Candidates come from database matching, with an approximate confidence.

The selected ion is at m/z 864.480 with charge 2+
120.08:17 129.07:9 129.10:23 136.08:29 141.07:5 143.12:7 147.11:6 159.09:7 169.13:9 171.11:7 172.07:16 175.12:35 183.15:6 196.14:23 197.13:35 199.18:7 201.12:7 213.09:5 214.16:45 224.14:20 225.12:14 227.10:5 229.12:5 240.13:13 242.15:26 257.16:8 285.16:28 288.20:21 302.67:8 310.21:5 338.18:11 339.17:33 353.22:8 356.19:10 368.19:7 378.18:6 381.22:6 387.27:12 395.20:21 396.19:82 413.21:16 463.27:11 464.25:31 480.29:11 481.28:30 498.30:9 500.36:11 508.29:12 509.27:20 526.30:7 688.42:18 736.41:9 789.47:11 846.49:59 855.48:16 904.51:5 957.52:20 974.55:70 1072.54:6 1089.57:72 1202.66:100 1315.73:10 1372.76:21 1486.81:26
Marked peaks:
175.12,y1 +R
288.20,y2 +L
387.27,y3 +V
500.36,y4 +L
688.42,y6 +GM
789.47,y7 +T
846.49,y8 +G
974.55,y9 +Q
1089.57,y10 +D
1202.66,y11 +L
1315.73,y12 +I
1372.76,y13 +G
1486.81,y14 +N
242.15,b2 +QL
356.19,b3 +N
413.21,b4 +G
526.30,b5 +I
957.52,y9-NH3
1072.54,y10-NH3
224.14,b2-H2O
225.12,b2-NH3
338.18,b3-H2O
339.17,b3-NH3
395.20,b4-H2O
396.19,b4-NH3
508.29,b5-H2O
509.27,b5-NH3
214.16,a2
498.30,a5
855.48,parent-H2O^2+
143.12,internal GI-CO
171.11,internal GI
172.07,internal NG
201.12,internal LD-CO
229.12,internal LD
285.16,internal LNG
Putative peptide: QLNGILDQGTGMLVLR (near certain, 99%)
Mods: none
Molecular formula: C74H130N22O23S
Bond coverage: 13 of 15
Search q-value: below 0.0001
Protein match: 26S proteasome non ATPase regulatory subunit (EmuJ_000736900, A0A068Y5K8)
Position in protein: 370-385

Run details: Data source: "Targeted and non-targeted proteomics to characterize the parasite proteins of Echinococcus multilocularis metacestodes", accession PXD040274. Source organism: Echinococcus multilocularis. Recorded for this sample: material: metacestode vesicle tissue; method: nanoLC C18, Q Exactive, data-dependent label-free. The proteins had been digested by trypsin. Method used for fragmentation: HCD.